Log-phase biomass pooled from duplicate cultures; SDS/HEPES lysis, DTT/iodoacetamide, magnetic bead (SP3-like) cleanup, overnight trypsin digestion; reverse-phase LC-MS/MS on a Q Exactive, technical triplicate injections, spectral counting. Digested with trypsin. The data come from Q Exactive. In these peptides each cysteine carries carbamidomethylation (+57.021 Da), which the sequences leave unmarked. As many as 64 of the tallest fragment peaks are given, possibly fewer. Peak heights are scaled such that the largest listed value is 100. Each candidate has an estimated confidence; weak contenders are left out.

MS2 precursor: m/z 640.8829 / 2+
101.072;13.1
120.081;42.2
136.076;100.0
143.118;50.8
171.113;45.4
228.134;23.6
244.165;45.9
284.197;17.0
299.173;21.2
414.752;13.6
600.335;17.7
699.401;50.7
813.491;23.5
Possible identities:
* GLLNAIVIDQPK | good, 90%
Formula: C58H101N15O17 | Mass error: +1.0 ppm | Intensity explained: 61% | Bonds covered: 5 of 11 | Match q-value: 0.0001 | Measured neutral mass: 1279.751 Da | Stretches of unproven order: G1-L2, N4-I6, I8-Q10, P11-K12
Peak annotations: y2 (244.165), y5 (600.335), y6 (699.401), b2 (171.113), b3 (284.197), a2 (143.118), int(LN) (228.134), int(LNA) (299.173), imm Q (101.072)